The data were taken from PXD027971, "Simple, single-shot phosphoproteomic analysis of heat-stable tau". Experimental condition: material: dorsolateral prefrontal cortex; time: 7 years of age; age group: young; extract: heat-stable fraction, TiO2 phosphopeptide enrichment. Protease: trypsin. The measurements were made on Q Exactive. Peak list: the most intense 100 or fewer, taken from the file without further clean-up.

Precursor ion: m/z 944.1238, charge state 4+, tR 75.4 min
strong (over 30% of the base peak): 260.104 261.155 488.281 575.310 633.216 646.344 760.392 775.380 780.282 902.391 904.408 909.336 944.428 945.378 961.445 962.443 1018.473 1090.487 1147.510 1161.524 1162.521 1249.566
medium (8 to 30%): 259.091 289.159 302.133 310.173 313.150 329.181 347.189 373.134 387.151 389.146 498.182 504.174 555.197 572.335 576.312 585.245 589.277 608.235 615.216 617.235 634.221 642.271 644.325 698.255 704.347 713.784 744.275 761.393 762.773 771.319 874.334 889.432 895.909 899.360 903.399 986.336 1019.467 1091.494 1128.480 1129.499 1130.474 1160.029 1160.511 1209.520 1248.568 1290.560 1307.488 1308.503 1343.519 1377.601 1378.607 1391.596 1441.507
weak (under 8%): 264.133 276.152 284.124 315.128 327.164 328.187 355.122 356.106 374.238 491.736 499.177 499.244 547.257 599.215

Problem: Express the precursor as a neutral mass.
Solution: 3772.466 Da = 4 × (m/z − 1.00728).

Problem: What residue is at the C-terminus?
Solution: That is lysine (K).

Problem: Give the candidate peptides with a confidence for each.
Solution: MQEDEFEQDNQEQEDDNSNAETEEENASNINK, 0.99

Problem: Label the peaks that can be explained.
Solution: 575.310 is y5 | 261.155 is y2 | 760.392 is y7 | 1018.473 is y9 | 260.104 is b2 | 488.281 is y4 | 633.216 is b5 | 646.344 is y6 | 780.282 is b6 | 909.336 is b7 | 1249.566 is y11 isotope | 1147.510 is y10 | 889.432 is y8 | 1248.568 is y11 | 1377.601 is y12 | 576.312 is y5 isotope | 504.174 is b4 | 1130.474 is y10-NH3 | 634.221 is b5 isotope | 1378.607 is y12 isotope | 389.146 is b3 | 387.151 is internal EQE | 761.393 is y7 isotope | 1129.499 is y10-H2O | 373.134 is internal QED | 302.133 is internal AET | 374.238 is y3 | 284.124 is internal AET-H2O | 355.122 is internal QED-H2O | 315.128 is internal NAE

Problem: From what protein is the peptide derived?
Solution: SPARC-like protein 1 (SPARCL1, F6R2E7, Macaca mulatta), residues 256 to 287 (not unique: other genes encoding it, 1).

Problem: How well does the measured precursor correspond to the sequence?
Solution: theoretical_mz=944.1241; error=-0.4 ppm.

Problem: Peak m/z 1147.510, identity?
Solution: The ion at m/z 1147.510 is y10, corresponding to the last 10 residues (EEENASNINK), charge 1+.